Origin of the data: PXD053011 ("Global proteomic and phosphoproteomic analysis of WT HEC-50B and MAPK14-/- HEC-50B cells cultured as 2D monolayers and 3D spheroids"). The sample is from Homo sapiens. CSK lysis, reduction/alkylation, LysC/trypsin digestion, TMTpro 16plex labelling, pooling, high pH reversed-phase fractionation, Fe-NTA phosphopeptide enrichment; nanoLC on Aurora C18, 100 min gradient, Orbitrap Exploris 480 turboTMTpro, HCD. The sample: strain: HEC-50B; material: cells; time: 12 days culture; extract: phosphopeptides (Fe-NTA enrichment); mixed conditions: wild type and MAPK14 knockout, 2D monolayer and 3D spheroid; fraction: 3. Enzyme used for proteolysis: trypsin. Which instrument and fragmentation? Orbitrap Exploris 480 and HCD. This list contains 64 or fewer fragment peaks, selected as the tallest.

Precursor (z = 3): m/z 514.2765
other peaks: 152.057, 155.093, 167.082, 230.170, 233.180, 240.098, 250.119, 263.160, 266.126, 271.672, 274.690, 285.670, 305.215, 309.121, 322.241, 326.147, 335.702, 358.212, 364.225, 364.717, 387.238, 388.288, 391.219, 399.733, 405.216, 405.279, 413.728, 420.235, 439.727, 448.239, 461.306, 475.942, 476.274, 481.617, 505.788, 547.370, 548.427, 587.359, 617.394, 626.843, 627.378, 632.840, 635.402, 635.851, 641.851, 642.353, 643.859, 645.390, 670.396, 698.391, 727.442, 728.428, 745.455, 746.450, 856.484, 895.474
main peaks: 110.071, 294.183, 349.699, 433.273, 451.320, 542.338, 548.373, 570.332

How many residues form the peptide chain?
Residue count: 7.

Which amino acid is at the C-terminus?
Lysine, symbol K.

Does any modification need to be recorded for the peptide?
Yes. The peptide carries the following: a TMTpro tag on the N-terminus, phosphorylation on S5 and a TMTpro tag on K7.

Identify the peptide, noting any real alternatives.
  (+304.21)-QHQQS(+79.97)PK(+304.21) 99%

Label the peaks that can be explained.
451.32 [y1]; 548.37 [y2]; 274.69 [y2(2+)]; 433.27 [b1]; 570.33 [b2]; 285.67 [b2(2+)]; 698.39 [b3]; 349.70 [b3(2+)]; 413.73 [b4(2+)]; 617.39 [y3-H3PO4]; 745.46 [y4-H3PO4]; 505.79 [y6-H3PO4(2+)]; 405.22 [b4-NH3(2+)]; 895.47 [b5-H3PO4]; 448.24 [b5-H3PO4(2+)]; 405.28 [a1]; 542.34 [a2]; 670.40 [a3]; 481.62 [prec-H3PO4(3+)]; 266.13 [int HQ]; 110.07 [Imm-H]; 305.22 [intact tag]

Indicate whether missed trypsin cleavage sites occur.
No missed sites.

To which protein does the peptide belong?
BRCA2-interacting transcriptional repressor EMSY (EMSY, Q7Z589), residues 403 to 409.

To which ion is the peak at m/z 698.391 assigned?
m/z: 698.391 | Ion: b3 | Description: the first 3 residues (QHQ), charge 1+

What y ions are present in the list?
y1 and y2.